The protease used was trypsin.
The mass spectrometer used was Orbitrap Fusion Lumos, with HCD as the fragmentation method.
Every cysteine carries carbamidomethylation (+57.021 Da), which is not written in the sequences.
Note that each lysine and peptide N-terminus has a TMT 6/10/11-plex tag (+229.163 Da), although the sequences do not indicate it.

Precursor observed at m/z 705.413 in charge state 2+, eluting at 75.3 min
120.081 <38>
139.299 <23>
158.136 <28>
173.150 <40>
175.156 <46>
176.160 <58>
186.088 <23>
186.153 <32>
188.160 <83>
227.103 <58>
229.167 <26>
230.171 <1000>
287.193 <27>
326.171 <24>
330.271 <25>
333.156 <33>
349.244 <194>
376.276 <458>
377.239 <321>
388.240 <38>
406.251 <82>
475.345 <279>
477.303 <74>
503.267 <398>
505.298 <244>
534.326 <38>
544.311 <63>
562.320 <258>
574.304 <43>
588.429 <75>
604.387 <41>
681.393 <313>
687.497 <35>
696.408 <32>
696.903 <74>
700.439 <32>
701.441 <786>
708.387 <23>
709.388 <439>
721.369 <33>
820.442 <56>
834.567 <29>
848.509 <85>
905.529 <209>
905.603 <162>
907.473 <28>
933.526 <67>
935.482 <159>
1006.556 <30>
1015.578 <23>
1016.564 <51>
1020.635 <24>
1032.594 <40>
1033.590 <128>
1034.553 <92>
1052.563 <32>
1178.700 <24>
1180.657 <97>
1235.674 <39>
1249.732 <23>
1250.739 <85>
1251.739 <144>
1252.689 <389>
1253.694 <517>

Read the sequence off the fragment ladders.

Taking the precursor at m/z 705.413 with its charge of 2+, we get a neutral mass of 1408.811 Da.

y series, reading in from the C-terminus, initial value water plus a proton (19.018):
y1 376.276: +357.258 = K(+229.16)
y2 475.345: +99.069 = V
y3 604.387: +129.042 = E
y4 701.441: +97.054 = P
y5 848.509: +147.068 = F
y6 905.529: +57.020 = G
y7 1033.590: +128.061 = Q
Spacing between the final y ion and MH+: 376.23 = F with the terminal +229.16

Beginning at a proton (1.007), read the b ions from the N-terminus:
b1 377.239: +376.232 = F with the terminal +229.16
b2 505.298: +128.059 = Q
b3 562.320: +57.022 = G
b4 709.388: +147.068 = F
b6 935.482: +226.094 = a mass that would fit E + P
b7 1034.553: +99.071 = V
From: last b ion; to: whole peptide (MH+ - H2O); difference: 357.26 = K(+229.16)

FQGFPEVK is the matched peptide, and its calculated mass is 1408.812 Da.

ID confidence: near certain, 99%
Annotated peaks: 376.276: y1 +K | 475.345: y2 +V | 604.387: y3 +E | 701.441: y4 +P | 848.509: y5 +F | 905.529: y6 +G | 1033.590: y7 +Q | 377.239: b1 +F | 505.298: b2 +Q | 562.320: b3 +G | 709.388: b4 +F | 935.482: b6 +PE | 1034.553: b7 +V | 1015.578: y7-H2O | 544.311: b3-H2O | 349.244: a1 | 477.303: a2 | 534.326: a3 | 681.393: a4 | 1006.556: a7 | 696.408: precursor-H2O²⁺ | 696.903: precursor-NH3²⁺ | 186.088: QG internal | 227.103: PE internal | 326.171: PEV internal | 333.156: QGF internal | 120.081: imm F | 230.171: cleaved tag